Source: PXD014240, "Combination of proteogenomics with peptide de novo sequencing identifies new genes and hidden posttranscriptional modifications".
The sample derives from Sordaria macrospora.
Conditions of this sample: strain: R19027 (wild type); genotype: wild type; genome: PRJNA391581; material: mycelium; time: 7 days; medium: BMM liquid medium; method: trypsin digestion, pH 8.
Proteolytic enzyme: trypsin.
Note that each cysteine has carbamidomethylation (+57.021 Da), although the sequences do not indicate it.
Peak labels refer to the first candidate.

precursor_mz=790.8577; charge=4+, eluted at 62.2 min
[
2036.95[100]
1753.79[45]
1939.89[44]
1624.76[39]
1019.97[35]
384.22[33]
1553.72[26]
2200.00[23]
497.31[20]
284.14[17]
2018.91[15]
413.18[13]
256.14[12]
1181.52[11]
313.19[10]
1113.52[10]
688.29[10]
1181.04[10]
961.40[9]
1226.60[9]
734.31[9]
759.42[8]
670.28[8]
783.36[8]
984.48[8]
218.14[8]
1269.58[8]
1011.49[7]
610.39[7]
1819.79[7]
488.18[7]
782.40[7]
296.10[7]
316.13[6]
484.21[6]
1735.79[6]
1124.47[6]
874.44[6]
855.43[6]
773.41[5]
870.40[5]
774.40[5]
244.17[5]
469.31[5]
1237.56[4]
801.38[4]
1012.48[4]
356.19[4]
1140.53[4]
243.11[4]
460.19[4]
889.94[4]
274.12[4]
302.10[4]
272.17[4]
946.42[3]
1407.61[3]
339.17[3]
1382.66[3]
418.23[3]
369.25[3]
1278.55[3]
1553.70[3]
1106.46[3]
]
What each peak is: 418.23 y4; 759.42 y7 +RNA; 874.44 y8 +D; 1011.49 y9 +H; 1140.53 y10 +E; 1269.58 y11 +E; 1382.66 y12 +I; 1553.72 y14 +GN; 1624.76 y15 +A; 1753.79 y16 +E; 1939.89 y17 +W; 2036.95 y18 +P; 2200.00 y19 +Y; 688.29 b6; 801.38 b7 +I; 961.40 b8 +C; 1124.47 b9 +Y; 1407.61 b11 +PW; 1735.79 y16-H2O; 2018.91 y18-H2O; 484.21 b5-H2O; 670.28 b6-H2O; 783.36 b7-H2O; 1106.46 b9-H2O; 243.11 AGN internal; 256.14 PW-CO internal; 274.12 IC internal; 284.14 PW internal; 302.10 GDE internal; 316.13 EW internal; 356.19 AGNI internal; 413.18 PWE internal; 488.18 GDEW internal
Call: TVGDEWICYPWEAGNIEEHDRNAAEAK
Match probability: 99%
Close rivals: none
PTMs: only the fixed ones
Formula: C137H198N38O47S
Calculated monoisotopic mass: 3159.3992 Da
Precursor mass error: +0.8 ppm
Matched intensity: 65%
Bond coverage: 15 of 26
Source protein: Uncharacterized protein (SMACR_03263, A0A8S9A4U6)
Position in protein: 175-201
Neutral mass: 3159.402 Da
Peptide ends: one end was not made by the enzyme
Residues whose order the peaks leave open: T1-W6, G14-N15, R21-A23, A24-K27